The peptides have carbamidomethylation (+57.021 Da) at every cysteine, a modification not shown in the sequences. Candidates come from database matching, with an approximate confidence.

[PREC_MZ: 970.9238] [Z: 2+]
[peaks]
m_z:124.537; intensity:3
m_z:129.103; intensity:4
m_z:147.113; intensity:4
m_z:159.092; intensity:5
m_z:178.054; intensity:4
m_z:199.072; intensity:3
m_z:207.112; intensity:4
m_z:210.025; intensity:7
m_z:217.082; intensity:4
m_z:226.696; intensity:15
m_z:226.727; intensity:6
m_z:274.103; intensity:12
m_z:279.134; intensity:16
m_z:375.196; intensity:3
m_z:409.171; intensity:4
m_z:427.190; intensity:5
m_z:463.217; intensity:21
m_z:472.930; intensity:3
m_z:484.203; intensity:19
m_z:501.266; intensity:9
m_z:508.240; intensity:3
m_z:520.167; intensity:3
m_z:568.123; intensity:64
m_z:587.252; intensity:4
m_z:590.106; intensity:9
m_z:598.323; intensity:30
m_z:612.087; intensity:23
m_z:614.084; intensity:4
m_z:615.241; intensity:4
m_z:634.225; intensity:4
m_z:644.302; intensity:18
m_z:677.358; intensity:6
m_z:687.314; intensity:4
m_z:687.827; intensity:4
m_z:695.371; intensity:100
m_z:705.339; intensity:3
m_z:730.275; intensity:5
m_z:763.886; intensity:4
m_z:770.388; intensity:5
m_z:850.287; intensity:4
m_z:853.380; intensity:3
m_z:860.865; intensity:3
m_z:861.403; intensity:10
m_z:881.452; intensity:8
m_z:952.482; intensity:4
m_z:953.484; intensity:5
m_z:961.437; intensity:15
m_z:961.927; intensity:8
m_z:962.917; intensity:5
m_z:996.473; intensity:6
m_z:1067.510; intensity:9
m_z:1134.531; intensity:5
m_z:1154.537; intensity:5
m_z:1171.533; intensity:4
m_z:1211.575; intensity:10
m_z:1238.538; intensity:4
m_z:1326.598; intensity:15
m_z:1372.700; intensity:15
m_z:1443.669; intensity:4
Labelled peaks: 147.11 y1 +K, 501.27 y4 +PQE, 598.32 y5 +P, 695.37 y6 +P, 881.45 y7 +W, 996.47 y8 +D, 1067.51 y9 +A, 1154.54 y10 +S, 1211.58 y11 +G, 1326.60 y12 +D, 427.19 b4, 484.20 b5 +G, 615.24 b6 +M, 730.28 b7 +D, 129.10 y1-H2O, 677.36 y6-H2O, 409.17 b4-H2O, 587.25 a6, 961.93 parent-H2O 2+, 199.07 internal SE-H2O, 217.08 internal SE, 274.10 internal SEG, 159.09 immonium W
Ranked matches:
  [Gln->pyro-Glu]-QVSEGMDGSADWPPPQEK 0.99
Modified residues: cyclisation to pyroglutamate on the N-terminus; Elemental formula: C83H121N21O31S; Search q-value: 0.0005; Taxon: Homo sapiens; Stretches of unproven order: Q1-E4, P15-E17

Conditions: Taxonomy: Homo sapiens. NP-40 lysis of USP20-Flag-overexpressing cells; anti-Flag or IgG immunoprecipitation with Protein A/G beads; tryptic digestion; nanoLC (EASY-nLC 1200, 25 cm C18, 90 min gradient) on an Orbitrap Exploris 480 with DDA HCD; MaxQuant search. Recorded for this sample: material: cell lysate immunoprecipitate; genotype: USP20-Flag overexpression; treatment: anti-Flag (USP20-Flag) pull-down. Enzymatic digestion was performed using trypsin. Note that the instrument was Orbitrap Exploris 480. The peak lists were processed by MaxQuant, which moves fragments of known charge to their 1+ m/z.